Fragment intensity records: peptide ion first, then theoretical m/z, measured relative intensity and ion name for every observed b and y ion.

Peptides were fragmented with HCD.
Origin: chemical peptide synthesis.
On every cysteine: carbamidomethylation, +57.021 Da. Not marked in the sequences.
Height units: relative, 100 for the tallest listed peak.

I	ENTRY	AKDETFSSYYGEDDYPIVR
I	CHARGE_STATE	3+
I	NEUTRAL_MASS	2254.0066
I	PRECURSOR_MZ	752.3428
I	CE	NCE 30
Product m/z,Relative,Ion
175.119,18.8,y1
242.666,14.2,y4^2
274.187,10.3,y2
324.197,5.7,y5^2
387.271,9.5,y3
484.324,100.0,y4
545.257,7.7,b5
613.788,6.0,y10^2
647.388,56.8,y5
692.325,10.0,b6
762.414,33.7,y6
866.389,16.3,b8
877.441,54.9,y7
1006.484,24.5,y8
1029.452,27.6,b9
1063.505,78.9,y9
1226.569,25.1,y10

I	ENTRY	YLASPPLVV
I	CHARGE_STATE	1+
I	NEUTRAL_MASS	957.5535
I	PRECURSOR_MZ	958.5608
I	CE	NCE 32
Product m/z,Relative,Ion
217.155,1.3,y2
277.155,3.9,b2
330.239,0.3,y3
348.192,1.8,b3
427.292,7.2,y4
435.224,1.5,b4
524.344,100.0,y5
532.277,1.9,b5
611.376,3.0,y6
629.329,1.1,b6
682.413,0.3,y7
742.413,3.4,b7
795.497,0.2,y8
841.482,4.1,b8

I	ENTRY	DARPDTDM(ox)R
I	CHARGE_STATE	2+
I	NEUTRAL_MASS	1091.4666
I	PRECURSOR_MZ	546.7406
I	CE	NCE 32
Product m/z,Relative,Ion
175.119,14.4,y1
187.071,4.9,b2
322.154,57.3,y2
343.172,9.0,b3
440.225,4.0,b4
489.227,46.0,y8^2
538.229,12.0,y4
555.252,13.3,b5
656.300,20.6,b6
750.309,7.5,y6
771.327,100.0,b7

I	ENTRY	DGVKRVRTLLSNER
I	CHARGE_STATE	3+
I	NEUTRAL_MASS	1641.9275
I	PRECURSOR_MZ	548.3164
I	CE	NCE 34
Product m/z,Relative,Ion
173.056,5.3,b2
175.119,100.0,y1
272.124,2.5,b3
304.162,4.4,y2
406.248,15.6,b7^2
418.204,4.1,y3
456.772,1.7,b8^2
494.780,4.5,y8^2
505.237,28.3,y4
513.314,3.9,b9^2
544.315,21.5,y9^2
569.856,4.5,b10^2
618.321,21.2,y5
622.365,6.8,y10^2
670.394,15.6,b12^2
686.413,11.7,y11^2
731.405,11.4,y6
734.915,35.8,b13^2
832.452,11.8,y7

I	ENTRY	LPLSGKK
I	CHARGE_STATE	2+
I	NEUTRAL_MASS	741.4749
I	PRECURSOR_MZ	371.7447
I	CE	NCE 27
Product m/z,Relative,Ion
147.113,37.2,y1
211.144,14.7,b2
275.208,7.2,y2
315.203,100.0,y6^2
332.229,3.1,y3
419.261,23.1,y4
532.345,32.4,y5
629.398,72.5,y6

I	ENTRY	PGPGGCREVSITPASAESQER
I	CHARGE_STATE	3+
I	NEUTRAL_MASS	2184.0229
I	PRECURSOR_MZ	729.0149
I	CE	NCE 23
Product m/z,Relative,Ion
155.081,4.0,b2
175.119,1.7,y1
304.162,0.6,y2
309.156,1.5,b4
341.658,0.4,b7^2
403.686,0.7,y7^2
406.179,1.7,b8^2
432.220,0.7,y3
455.714,10.4,b9^2
487.731,75.5,y9^2
499.230,13.1,b10^2
519.252,6.0,y4
538.254,21.6,y10^2
555.772,23.5,b11^2
606.296,100.0,b12^2
638.312,0.6,y12^2
648.295,7.5,y5
654.822,4.8,b13^2
690.340,12.2,b14^2
719.332,8.9,y6
733.856,5.9,b15^2
769.375,2.6,b16^2
806.364,16.8,y7
811.352,0.5,b8
833.896,3.6,b17^2
877.401,8.5,y8
877.412,8.5,b18^2
910.420,3.4,b9
910.434,3.4,y16^2
938.945,1.4,y17^2
941.442,0.5,b19^2
967.455,1.5,y18^2
974.454,67.8,y9
997.452,2.7,b10
1005.963,1.2,b20^2
1015.982,7.1,y19^2
1044.492,6.1,y20^2
1075.501,10.5,y10
1110.536,7.7,b11
1188.585,1.0,y11
1211.584,16.5,b12
1275.618,1.6,y12

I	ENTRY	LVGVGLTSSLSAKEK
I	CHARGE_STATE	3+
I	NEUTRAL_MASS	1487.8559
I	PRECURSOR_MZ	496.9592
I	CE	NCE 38
Product m/z,Relative,Ion
147.113,19.6,y1
213.160,52.4,b2
270.181,31.4,b3
276.155,26.4,y2
281.663,2.2,y5^2
404.250,45.4,y3
425.237,6.9,y8^2
426.271,1.9,b5
475.287,34.7,y4
475.761,13.9,y9^2
532.303,3.0,y10^2
560.814,7.2,y11^2
562.320,77.2,y5
675.404,33.4,y6
762.436,47.6,y7
849.468,72.5,y8
950.515,100.0,y9
1063.599,6.6,y10
1120.621,33.4,y11

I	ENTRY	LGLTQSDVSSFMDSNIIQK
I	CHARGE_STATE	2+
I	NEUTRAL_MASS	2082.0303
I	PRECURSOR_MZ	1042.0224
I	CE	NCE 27
Product m/z,Relative,Ion
275.171,27.0,y2
284.197,10.2,b3
385.245,10.6,b4
388.255,41.8,y3
513.303,10.4,b5
600.335,5.9,b6
702.414,32.1,y6
715.362,21.5,b7
814.430,9.6,b8
817.441,30.2,y7
900.428,6.7,y16^2
901.463,6.4,b9
948.482,32.0,y8
1095.550,29.7,y9
1182.582,35.0,y10
1269.614,100.0,y11
1368.683,30.5,y12
1483.710,34.3,y13
1570.742,45.3,y14
1698.800,19.9,y15

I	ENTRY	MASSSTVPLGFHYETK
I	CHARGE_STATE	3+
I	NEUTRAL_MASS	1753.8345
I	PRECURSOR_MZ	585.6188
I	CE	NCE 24
Product m/z,Relative,Ion
147.113,2.4,y1
203.085,66.4,b2
248.160,13.1,y2
290.117,13.4,b3
339.166,2.4,y5^2
377.149,2.7,b4
377.203,1.9,y3
412.701,0.9,y6^2
441.211,2.3,y7^2
464.181,1.2,b5
497.753,0.9,y8^2
540.266,5.0,y4
546.280,85.4,y9^2
565.229,1.4,b6
595.814,16.1,y10^2
646.338,11.9,y11^2
664.297,1.7,b7
677.325,5.2,y5
689.854,30.1,y12^2
733.370,25.1,y13^2
754.348,0.6,b14^2
776.886,100.0,y14^2
812.404,44.4,y15^2
824.394,3.1,y6
881.415,12.5,y7
994.499,3.6,y8
1091.552,99.4,y9
1190.620,4.4,y10
1291.668,1.2,y11
1378.700,0.6,y12